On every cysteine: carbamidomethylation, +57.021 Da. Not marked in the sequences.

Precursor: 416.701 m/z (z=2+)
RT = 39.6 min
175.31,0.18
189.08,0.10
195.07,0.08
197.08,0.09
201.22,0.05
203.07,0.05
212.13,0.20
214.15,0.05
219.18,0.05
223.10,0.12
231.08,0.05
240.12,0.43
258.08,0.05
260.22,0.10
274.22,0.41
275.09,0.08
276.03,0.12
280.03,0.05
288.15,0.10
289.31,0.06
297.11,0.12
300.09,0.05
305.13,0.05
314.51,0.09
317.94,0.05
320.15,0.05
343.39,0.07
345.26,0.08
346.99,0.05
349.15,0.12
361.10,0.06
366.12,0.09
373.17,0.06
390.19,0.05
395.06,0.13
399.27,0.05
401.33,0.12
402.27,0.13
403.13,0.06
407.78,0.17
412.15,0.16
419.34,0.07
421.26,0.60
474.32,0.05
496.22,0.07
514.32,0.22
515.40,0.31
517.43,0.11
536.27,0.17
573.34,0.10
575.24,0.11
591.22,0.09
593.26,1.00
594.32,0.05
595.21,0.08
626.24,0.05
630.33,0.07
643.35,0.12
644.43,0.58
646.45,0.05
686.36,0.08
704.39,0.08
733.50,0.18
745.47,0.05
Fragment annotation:
274.22 y_2
421.26 y_3
536.27 y_4
593.26 y_5
240.12 b_2
297.11 b_3
412.15 b_4
704.39 y_6-NH3
223.10 b_2-NH3
280.03 b_3-NH3
395.06 b_4-NH3
212.13 a_2
630.33 a_6
407.78 prec-H2O^2+
594.32 y_5 13C
Top candidate: [-17.0265]-QQGDFVR
Assignment confidence: very strong, 99%
Modifications: cyclisation to pyroglutamate on the N-terminus
Formula: C36H53N11O12
Calculated monoisotopic mass: 831.3875 Da
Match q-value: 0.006
Neutral mass: 831.387 Da

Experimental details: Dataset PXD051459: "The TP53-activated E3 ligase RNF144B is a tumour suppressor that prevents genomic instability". The sample was taken from Mus musculus. Experimental condition: material: oncogene-expressing (E1A, HRas G12V) mouse embryonic fibroblasts; genotype: control shRNA (Renilla); medium: DMEM with 10% FBS. Digestion of the proteins employed trypsin. Setup: Orbitrap Eclipse, HCD. Expect fragment mass errors of up to 0.5 m/z.